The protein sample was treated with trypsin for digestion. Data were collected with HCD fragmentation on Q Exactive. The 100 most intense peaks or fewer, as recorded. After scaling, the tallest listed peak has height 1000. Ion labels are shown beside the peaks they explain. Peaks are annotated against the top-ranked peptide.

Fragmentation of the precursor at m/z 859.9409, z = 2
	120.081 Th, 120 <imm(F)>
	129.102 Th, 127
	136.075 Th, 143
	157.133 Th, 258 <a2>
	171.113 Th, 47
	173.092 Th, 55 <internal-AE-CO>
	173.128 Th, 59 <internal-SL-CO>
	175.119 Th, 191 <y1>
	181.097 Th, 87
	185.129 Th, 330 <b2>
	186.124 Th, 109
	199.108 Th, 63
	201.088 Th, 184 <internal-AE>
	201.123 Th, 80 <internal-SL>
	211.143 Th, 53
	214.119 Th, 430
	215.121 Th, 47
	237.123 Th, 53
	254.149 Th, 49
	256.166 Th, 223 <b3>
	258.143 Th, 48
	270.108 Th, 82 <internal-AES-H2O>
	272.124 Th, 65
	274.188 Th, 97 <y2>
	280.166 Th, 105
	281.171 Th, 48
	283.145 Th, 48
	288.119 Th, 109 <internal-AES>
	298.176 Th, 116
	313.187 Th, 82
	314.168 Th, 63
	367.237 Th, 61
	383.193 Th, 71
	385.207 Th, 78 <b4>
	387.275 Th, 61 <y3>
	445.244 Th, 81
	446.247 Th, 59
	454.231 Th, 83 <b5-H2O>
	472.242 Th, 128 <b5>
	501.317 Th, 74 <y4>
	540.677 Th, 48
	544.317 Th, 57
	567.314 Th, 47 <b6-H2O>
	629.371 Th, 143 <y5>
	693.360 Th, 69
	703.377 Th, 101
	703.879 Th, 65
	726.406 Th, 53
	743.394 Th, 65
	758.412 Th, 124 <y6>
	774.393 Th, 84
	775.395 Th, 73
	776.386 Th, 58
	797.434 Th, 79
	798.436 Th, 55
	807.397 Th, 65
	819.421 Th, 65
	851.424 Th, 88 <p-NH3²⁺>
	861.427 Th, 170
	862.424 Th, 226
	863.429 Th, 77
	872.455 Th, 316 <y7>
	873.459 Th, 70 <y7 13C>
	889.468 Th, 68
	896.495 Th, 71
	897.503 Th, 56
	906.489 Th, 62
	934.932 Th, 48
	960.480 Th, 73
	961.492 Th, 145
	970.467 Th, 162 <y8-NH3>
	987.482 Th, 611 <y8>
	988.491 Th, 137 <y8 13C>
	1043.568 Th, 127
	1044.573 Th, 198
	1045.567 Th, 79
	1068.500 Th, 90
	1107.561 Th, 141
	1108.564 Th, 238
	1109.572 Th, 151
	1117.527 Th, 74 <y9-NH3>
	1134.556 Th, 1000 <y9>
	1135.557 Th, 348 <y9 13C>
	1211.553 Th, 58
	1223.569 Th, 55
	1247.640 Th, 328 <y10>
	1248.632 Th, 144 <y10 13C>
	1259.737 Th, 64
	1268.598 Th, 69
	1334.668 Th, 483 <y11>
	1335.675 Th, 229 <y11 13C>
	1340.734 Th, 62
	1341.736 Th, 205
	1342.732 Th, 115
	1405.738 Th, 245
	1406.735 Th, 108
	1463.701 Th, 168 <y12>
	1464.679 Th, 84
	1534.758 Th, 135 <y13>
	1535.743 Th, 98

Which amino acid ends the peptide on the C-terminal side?
The residue is arginine (R).

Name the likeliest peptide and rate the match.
{"ALAESLFDNEQNIVR": "99%"}
Likely interfering peptide: VNVPTVFVSGGPM[+15.9949]LAGR, 2+, precursor 858.96. Ions: b2 214.12 | b3 313.19 | y8 774.39 | y9 861.43 | y11 1107.56